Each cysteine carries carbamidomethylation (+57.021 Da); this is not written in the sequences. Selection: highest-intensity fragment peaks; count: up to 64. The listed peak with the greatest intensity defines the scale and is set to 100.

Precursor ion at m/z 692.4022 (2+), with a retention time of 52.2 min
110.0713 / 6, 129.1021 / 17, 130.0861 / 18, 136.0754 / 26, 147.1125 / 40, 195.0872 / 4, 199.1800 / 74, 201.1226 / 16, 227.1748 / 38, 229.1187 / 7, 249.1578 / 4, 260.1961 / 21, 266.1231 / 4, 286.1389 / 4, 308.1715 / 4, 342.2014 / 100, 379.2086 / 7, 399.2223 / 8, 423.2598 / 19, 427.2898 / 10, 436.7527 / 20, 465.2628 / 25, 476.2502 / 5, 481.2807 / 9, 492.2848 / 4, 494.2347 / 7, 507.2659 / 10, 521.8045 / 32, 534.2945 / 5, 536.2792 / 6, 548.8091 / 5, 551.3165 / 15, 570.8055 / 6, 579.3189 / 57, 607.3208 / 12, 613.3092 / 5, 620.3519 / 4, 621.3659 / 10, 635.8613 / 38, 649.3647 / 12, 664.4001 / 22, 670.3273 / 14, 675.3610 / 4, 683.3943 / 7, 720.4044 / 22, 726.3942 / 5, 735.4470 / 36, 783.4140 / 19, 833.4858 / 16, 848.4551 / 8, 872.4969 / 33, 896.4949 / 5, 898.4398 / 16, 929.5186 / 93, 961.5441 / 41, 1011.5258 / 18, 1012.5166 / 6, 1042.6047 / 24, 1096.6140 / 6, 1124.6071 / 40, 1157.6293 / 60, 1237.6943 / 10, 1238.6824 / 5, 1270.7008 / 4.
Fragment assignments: 147.1125 -> y1 | 260.1961 -> y2 | 423.2598 -> y3 | 551.3165 -> y4 | 664.4001 -> y5 | 872.4969 -> y7 | 436.7527 -> y7++ | 929.5186 -> y8 | 465.2628 -> y8++ | 1042.6047 -> y9 | 521.8045 -> y9++ | 1157.6293 -> y10 | 579.3189 -> y10++ | 635.8613 -> y11++ | 227.1748 -> b2 | 342.2014 -> b3 | 649.3647 -> b6 | 720.4044 -> b7 | 833.4858 -> b8 | 961.5441 -> b9 | 481.2807 -> b9++ | 1124.6071 -> b10 | 1237.6943 -> b11 | 129.1021 -> y1-H2O | 130.0861 -> y1-NH3 | 534.2945 -> y4-NH3 | 570.8055 -> y10-NH3++ | 199.1800 -> a2 | 621.3659 -> a6 | 1096.6140 -> a10 | 683.3943 -> precursor-H2O++ | 195.0872 -> internal GH | 201.1226 -> internal LD-CO | 229.1187 -> internal LD | 266.1231 -> internal GHA | 286.1389 -> internal DIG | 308.1715 -> internal IGH | 379.2086 -> internal IGHA | 399.2223 -> internal LDIG | 476.2502 -> internal ALQY | 110.0713 -> Imm-H | 136.0754 -> Imm-Y
Possible sequences:
- LLDIGHALQYIK - 0.99
Elemental formula: C65H106N16O17
Intensity explained: 83%
Observed mass: 1382.790 Da
Residues the ladder does not order: none

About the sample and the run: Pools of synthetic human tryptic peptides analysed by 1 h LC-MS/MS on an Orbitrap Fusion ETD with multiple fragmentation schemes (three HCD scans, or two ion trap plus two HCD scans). Sample details: run type: standard. Peptide fragmentation: HCD. No biological sample was used; the peptides were synthesised.